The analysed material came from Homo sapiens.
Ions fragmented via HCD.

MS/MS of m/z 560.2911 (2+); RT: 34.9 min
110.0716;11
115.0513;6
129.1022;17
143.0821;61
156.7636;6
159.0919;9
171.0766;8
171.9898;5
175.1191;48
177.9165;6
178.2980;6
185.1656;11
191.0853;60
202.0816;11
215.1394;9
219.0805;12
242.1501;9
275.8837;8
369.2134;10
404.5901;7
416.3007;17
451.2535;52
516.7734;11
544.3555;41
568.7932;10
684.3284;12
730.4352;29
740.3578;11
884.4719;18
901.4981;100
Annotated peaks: [(175.1191, "y1 +R"), (416.3007, "y3 +IK"), (544.3555, "y4 +Q"), (730.4352, "y5 +W"), (901.4981, "y7 +GN"), (451.2535, "y7++"), (516.7734, "y8++ +M"), (219.0805, "b2 +SM"), (884.4719, "y7-NH3"), (191.0853, "a2"), (242.1501, "internal-QI"), (159.0919, "imm. W")]
Putative peptide: SMGNWQIKR 0.99
Theoretical neutral mass: 1118.5655 Da
Mass error: +1.9 ppm
Intensity explained: 65%
Backbone bonds with an ion: 6 of 8
Protein: Prelamin-A/C (LMNA, P02545)
Position in protein: 463-471
Taxon: Homo sapiens
Order not fixed by the main ion series: G3-N4, I7-K8